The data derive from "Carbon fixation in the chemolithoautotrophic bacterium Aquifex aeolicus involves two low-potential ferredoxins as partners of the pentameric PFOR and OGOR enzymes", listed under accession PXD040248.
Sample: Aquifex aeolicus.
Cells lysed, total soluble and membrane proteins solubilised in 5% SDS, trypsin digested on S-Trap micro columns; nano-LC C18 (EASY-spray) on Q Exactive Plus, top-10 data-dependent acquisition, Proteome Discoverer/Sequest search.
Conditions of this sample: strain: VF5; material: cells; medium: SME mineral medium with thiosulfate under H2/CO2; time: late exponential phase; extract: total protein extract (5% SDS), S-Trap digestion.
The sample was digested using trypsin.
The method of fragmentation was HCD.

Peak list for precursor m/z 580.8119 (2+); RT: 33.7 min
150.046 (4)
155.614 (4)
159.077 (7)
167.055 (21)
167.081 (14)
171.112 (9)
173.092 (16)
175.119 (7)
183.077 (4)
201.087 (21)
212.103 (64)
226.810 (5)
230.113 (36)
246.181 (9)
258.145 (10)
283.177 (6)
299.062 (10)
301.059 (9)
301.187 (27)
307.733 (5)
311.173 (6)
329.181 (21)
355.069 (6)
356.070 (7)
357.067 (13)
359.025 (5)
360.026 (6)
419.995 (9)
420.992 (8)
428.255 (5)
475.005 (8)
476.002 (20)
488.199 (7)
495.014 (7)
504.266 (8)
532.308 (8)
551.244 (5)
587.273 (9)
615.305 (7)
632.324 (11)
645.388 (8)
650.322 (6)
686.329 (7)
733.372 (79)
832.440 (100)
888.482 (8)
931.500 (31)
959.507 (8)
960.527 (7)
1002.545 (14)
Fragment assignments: 246.181 -> y2 +VK, 504.266 -> y4 +EE, 632.324 -> y5 +Q, 733.372 -> y6 +T, 832.440 -> y7 +V, 931.500 -> y8 +V, 1002.545 -> y9 +A, 159.077 -> b2 +AS, 230.113 -> b3 +A, 329.181 -> b4 +V, 212.103 -> b3-H2O, 311.173 -> b4-H2O, 301.187 -> a4, 171.112 -> int(AV), 258.145 -> int(SAV), 488.199 -> int(TQEE)
Peptide: ASAVVTQEEVK
Conf.: 0.99
PTMs: none
Elemental formula: C49H85N13O19
Mass error: +0.7 ppm
Matched intensity: 60%
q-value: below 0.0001
Protein match: UDP-3-O-acylglucosamine N-acyltransferase (lpxD, O66817)
Precursor neutral mass: 1159.609 Da
Stretches of unproven order: A1-S2, V10-K11